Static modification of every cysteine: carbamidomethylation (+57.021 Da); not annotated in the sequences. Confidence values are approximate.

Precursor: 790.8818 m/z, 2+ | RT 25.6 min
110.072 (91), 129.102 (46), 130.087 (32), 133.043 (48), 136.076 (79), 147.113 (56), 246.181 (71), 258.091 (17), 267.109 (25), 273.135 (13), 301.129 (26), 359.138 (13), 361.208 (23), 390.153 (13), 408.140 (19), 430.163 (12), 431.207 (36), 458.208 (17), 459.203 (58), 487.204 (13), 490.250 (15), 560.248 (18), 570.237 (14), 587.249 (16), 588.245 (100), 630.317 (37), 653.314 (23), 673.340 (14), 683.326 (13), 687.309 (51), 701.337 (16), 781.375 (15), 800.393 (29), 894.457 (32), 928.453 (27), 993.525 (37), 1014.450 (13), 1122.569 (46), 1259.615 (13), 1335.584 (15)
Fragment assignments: 147.113: y1 +K | 246.181: y2 +V | 361.208: y3 +D | 490.250: y4 +E | 653.314: y5 +Y | 781.375: y6 +Q | 894.457: y7 +L | 993.525: y8 +V | 1122.569: y9 +E | 630.317: y10++ +H | 459.203: b4 | 588.245: b5 +E | 687.309: b6 +V | 800.393: b7 +L | 928.453: b8 +Q | 1335.584: b11 +YED | 129.102: y1-H2O | 130.087: y1-NH3 | 570.237: b5-H2O | 431.207: a4 | 560.248: a5 | 267.109: internal HE | 273.135: internal YH-CO | 301.129: internal YH | 408.140: internal YED | 110.072: Imm-H | 136.076: Imm-Y
Matches:
* SAYHEVLQYEDVK, probability 0.99
Molecular formula: C71H105N17O24 | Calculated monoisotopic mass: 1579.7518 Da | Share of listed intensity explained: 83% | Backbone bonds with an ion: 10 of 12 | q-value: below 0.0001 | Protein: Annexin (EmuJ_000041300, A0A087VX61) | Observed mass: 1579.749 Da | Order taken from the database: S1-Y3

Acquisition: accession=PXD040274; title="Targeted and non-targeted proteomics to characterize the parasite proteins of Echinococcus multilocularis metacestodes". Material from Echinococcus multilocularis was analysed. Sample details: material: metacestode vesicle tissue; method: nanoLC C18, Q Exactive, data-dependent label-free. The digestion used trypsin. Frag. method: HCD.